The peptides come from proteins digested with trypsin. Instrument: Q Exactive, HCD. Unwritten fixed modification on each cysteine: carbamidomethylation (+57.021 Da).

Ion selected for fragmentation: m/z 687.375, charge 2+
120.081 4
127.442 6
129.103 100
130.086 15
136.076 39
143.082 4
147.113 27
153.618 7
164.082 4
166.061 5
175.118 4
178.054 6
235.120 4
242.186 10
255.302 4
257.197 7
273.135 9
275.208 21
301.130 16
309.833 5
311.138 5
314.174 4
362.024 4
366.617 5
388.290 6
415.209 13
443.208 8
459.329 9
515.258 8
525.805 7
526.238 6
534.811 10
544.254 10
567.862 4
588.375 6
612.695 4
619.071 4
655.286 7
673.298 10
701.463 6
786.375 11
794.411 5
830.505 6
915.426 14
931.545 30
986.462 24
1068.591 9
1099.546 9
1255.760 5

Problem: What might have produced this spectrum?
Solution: AAYHTEIEALKK - firm

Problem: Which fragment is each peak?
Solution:
* 129.103 = y1-18
* 130.086 = y1-17
* 136.076 = Y immonium
* 143.082 = b2
* 147.113 = y1
* 242.186 = int(LK)
* 257.197 = y2-18
* 273.135 = int(YH-28)
* 275.208 = y2
* 301.130 = int(YH)
* 314.174 = int(IEA)
* 388.290 = y3
* 415.209 = a4
* 443.208 = b4
* 459.329 = y4
* 525.805 = y9-18^2
* 526.238 = b5-18
* 534.811 = y9^2
* 544.254 = b5
* 588.375 = y5
* 655.286 = b6-18
* 673.298 = b6
* 701.463 = y6
* 786.375 = b7
* 830.505 = y7
* 915.426 = b8
* 931.545 = y8
* 986.462 = b9
* 1068.591 = y9
* 1099.546 = b10